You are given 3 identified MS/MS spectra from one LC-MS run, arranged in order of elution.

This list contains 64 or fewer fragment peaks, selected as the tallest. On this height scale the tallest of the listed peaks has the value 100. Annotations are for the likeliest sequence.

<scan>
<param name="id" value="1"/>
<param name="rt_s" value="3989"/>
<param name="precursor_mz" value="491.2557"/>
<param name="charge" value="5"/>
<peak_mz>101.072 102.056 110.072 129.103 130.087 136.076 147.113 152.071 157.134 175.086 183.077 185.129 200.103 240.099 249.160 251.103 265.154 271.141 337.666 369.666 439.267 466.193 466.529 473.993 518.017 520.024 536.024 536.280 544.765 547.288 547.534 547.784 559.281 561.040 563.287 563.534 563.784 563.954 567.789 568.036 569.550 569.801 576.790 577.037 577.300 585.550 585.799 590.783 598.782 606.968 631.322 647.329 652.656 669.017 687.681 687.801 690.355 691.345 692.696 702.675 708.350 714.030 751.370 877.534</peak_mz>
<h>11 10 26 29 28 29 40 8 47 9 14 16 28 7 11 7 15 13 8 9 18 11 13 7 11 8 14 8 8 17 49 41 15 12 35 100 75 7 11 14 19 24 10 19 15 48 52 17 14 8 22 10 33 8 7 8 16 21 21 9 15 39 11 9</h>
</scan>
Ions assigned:
157.13  a(2)
147.11  y(1)
714.03  y(17) 3+
652.66  y(15) 3+
129.10  y(1)-H2O
136.08  imm(Y)
130.09  y(1)-NH3
110.07  imm(H)
439.27  y(7) 2+
185.13  b(2)
690.36  y(16) 3+
271.14  int AQA
101.07  imm(Q)
102.06  imm(E)
877.53  y(7)
606.97  y(14) 3+
563.95  y(13) 3+
Proposed peptides:
  LAQALHEM[Oxidation]REQHDAQVRLYK | 90%
Monoisotopic mass: 2451.2441 Da | Precursor mass error: -0.8 ppm | Species: Homo sapiens | Observed mass: 2451.242 Da | Residues whose order the peaks leave open: L1-A2, M8-D13, A14-Y19

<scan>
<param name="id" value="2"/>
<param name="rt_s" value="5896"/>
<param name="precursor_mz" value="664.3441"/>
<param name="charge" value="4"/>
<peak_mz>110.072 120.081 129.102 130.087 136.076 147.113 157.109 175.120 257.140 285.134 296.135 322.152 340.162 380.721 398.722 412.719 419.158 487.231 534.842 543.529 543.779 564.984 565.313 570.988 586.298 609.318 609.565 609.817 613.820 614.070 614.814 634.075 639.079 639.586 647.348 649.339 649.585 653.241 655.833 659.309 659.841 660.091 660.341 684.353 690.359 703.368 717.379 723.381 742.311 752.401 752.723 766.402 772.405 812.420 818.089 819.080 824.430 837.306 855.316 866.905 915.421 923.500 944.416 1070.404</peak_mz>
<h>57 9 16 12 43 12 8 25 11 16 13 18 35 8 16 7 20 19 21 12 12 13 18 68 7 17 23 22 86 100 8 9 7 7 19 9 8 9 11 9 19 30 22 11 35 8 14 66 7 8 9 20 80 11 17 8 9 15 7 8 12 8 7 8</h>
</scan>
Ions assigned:
614.07  y(21) 4+ isotope
613.82  y(21) 4+
772.41  y(20) 3+
570.99  y(14) 3+
723.38  y(19) 3+
110.07  imm(H)
690.36  y(18) 3+
340.16  b(3)
660.09  precursor-NH3 4+
175.12  y(1)
660.34  precursor-NH3 4+ isotope
534.84  y(8) 2+
659.84  precursor-H2O 4+
647.35  y(17) 3+
487.23  b(4)
322.15  b(3)-H2O
818.09  y(21) 3+
285.13  int HF
257.14  int HF-CO
120.08  imm(F)
157.11  y(1)-H2O
944.42  b(9)
586.30  b(5)
639.08  y(22) 4+
Proposed peptides:
  TTHFVEGGDAGNREDQINRLIRR | 90%
Monoisotopic mass: 2653.3433 Da | Precursor mass error: +1.5 ppm | Species: Homo sapiens | Observed mass: 2653.347 Da | Residues whose order the peaks leave open: G7-D9, A10-D15, Q16-R22

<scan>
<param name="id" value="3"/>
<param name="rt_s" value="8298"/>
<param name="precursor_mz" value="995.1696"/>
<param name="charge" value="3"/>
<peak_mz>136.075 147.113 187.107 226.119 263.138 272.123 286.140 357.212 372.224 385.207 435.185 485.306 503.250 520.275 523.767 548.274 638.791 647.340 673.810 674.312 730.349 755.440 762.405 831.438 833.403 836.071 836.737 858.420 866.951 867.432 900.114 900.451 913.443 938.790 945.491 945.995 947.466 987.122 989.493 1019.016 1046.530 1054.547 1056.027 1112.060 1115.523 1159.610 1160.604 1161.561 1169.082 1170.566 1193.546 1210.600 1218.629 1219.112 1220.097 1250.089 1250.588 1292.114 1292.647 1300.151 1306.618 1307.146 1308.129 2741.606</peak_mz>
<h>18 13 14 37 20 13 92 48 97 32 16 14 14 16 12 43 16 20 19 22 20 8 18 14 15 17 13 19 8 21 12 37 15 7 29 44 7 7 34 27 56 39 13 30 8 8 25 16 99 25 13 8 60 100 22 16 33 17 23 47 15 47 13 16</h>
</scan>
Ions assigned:
1169.08  y(22) 2+
372.22  y(3)
286.14  b(3)
1218.63  y(23) 2+
357.21  a(4)
1300.15  y(24) 2+
946.00  y(18) 2+ isotope
548.27  b(5)
1054.55  y(20) 2+
226.12  int PQ
989.49  precursor-NH3 3+
1250.59  b(24) 2+ isotope
385.21  b(4)
1112.06  y(21) 2+
945.49  y(18) 2+
1019.02  y(19) 2+
647.34  b(6)
263.14  int VY
136.08  imm(Y)
762.41  y(14) 2+
435.19  int GDVY
520.28  a(5)
1250.09  b(24) 2+
1306.62  b(25) 2+
485.31  y(4)
272.12  int GDV
147.11  y(1)
1159.61  y(11)
755.44  y(7)
947.47  b(18)-H2O 2+
Proposed peptides:
  LGDVYVNDAFGTAHRAHSSMVGVNLPQK | 99%
Monoisotopic mass: 2982.4770 Da | Precursor mass error: +3.3 ppm | Species: Homo sapiens | Observed mass: 2982.487 Da | Residues whose order the peaks leave open: L1-D3, G11-H14, R15-H17, S18-V21, G22-N24, P26-Q27

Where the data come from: Sample source (organism): Homo sapiens. Conditions of this sample: method: Q Exactive, LC-MS/MS. Protease: trypsin. The method of fragmentation was HCD.